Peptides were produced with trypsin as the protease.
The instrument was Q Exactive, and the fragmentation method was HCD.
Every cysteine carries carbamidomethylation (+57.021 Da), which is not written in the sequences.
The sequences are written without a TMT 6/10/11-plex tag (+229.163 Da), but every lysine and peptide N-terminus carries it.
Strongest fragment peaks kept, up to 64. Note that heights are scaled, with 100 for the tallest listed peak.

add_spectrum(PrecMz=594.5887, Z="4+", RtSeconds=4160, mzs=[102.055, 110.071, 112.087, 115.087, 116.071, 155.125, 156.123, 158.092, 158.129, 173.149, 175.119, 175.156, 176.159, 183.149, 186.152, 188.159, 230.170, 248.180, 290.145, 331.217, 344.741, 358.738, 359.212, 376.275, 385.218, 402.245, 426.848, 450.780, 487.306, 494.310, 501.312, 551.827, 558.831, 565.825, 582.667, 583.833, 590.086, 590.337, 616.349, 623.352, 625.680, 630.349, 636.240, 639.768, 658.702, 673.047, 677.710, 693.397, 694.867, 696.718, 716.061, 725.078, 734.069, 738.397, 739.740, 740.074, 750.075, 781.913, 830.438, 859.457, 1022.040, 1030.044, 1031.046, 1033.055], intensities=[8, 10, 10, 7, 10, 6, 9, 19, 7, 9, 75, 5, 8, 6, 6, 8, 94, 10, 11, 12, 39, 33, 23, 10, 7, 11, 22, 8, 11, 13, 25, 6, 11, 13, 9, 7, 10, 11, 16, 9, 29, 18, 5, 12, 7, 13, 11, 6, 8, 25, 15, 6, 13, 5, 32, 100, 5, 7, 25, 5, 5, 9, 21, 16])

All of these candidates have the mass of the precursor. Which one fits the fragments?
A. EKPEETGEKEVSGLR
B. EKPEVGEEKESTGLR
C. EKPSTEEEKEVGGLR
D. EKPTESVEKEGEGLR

EKPSTEEEKEVGGLR, labeled C.

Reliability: firm, 99%
What each peak is: imm E = 102.06; imm R-17 = 112.09; y1-17 = 158.09; y1 = 175.12; whole tag = 230.17; a1 = 331.22; b2(2+) = 358.74; b1 = 359.21; y4-17 = 385.22; y4 = 402.25; b4(2+) = 450.78; int(EK) = 487.31; y7(2+) = 494.31; y5 = 501.31; y8(2+) = 558.83; b6(2+) = 565.83; b9(3+) = 582.67; prec-18(4+) = 590.09; prec-17(4+) = 590.34; int(EEK) = 616.35; y9(2+) = 623.35; b10(3+) = 625.68; y6 = 630.35; b11(3+) = 658.70; y14(3+) = 673.05; b12(3+) = 677.71; b8(2+) = 694.87; b13(3+) = 696.72; y11(2+) = 738.40; y12(2+) = 781.91; y13(2+) = 830.44